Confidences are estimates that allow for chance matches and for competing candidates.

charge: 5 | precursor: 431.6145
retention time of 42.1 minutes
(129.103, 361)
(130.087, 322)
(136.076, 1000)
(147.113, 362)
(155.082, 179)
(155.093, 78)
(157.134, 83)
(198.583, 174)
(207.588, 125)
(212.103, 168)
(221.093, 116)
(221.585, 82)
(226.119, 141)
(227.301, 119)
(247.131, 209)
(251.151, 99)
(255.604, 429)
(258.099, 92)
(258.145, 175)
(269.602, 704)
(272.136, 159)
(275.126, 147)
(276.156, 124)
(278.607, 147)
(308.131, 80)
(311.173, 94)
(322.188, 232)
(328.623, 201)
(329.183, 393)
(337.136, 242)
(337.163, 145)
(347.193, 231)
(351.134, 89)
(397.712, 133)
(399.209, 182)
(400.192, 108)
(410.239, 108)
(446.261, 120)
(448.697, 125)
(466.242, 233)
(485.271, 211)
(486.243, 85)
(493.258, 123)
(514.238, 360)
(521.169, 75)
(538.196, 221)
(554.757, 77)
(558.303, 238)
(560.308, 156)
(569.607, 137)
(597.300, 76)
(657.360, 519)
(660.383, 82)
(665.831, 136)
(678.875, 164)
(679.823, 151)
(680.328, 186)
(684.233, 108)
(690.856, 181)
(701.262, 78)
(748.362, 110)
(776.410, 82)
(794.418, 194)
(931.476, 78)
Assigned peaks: none made
Best match: none found

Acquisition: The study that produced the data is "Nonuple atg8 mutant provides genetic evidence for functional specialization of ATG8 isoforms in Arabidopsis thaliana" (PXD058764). The specimen is from Arabidopsis thaliana. Protease for the digest: trypsin. Fragment spectra were generated by HCD and measured on Orbitrap Exploris 480.